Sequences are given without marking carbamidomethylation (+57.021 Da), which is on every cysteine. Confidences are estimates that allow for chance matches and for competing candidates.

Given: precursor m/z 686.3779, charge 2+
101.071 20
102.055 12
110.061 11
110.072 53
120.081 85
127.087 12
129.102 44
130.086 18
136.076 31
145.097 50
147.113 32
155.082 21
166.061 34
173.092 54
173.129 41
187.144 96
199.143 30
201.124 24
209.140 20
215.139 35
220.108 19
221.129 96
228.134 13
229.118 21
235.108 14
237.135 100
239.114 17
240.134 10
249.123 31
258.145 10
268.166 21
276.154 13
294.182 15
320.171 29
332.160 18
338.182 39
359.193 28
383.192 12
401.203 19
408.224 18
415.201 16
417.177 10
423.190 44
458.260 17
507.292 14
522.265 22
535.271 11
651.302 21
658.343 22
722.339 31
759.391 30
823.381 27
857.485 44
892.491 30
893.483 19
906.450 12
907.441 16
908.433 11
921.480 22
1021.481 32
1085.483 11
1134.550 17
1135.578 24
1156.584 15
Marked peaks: 147.113 y1 +K, 294.182 y2 +F, 408.224 y3 +N, 507.292 y4 +V, 921.480 y8, 237.135 b2 +VH, 338.182 b3 +T, 129.102 y1-H2O, 130.086 y1-NH3, 857.485 y8-CH4SO, 320.171 b3-H2O, 209.140 a2, 415.201 internal-LPM(ox)G, 110.072 immonium H, 120.081 immonium F
Shortlist: {"VHTLPM(ox)GLVNFK": 0.99}
Formula: C63H102N16O16S
Mass error: +2.3 ppm
Intensity explained: 31%
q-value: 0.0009
Neutral mass: 1370.741 Da
Order not shown by the fragments: V1-H2, P5-L8
Likely also present: ATLDFTAEVM(ox)EK (2+, m/z 685.83): 173.092 b2, 276.154 y2, 401.203 b4, 423.190 y3, 651.302 y5, 722.339 y6, 823.381 y7, 1085.483 y9

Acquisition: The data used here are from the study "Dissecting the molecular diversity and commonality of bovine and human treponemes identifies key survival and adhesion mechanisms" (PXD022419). Digested with trypsin. The instrument was Q Exactive.